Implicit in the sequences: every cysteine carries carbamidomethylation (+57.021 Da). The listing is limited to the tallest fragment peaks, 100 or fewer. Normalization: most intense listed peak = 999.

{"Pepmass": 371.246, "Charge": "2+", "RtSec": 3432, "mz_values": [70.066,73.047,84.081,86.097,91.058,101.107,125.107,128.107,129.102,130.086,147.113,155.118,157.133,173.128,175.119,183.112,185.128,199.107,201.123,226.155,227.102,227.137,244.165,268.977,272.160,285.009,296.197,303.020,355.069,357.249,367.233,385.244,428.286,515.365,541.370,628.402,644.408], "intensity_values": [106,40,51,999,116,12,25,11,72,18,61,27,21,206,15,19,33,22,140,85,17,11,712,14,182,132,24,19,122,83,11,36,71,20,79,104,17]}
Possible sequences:
1. LSLAIPK (confidence 0.99)
Modified residues: none; Chemical formula: C35H64N8O9; Theoretical neutral mass: 740.4796 Da; Matched intensity: 84%; Backbone bonds with an ion: 6 of 6; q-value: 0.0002
Peaks accounted for: 70.07: imm(P), 84.08: imm(K-NH3), 86.10: imm(L/I), 101.11: imm(K), 129.10: y1-H2O, 130.09: y1-NH3, 147.11: y1, 157.13: internal-LA-CO, 173.13: a2, 183.11: b2-H2O, 185.13: internal-LA, 201.12: b2, 226.16: y2-H2O, 227.14: y2-NH3, 244.17: y2, 272.16: internal-SLA, 296.20: b3-H2O, 357.25: y3, 367.23: b4-H2O, 385.24: b4, 428.29: y4, 541.37: y5, 628.40: y6

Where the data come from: Source species: Segatella baroniae B14. Protease for the digest: trypsin. Note that the data were acquired on Q Exactive HF with HCD fragmentation.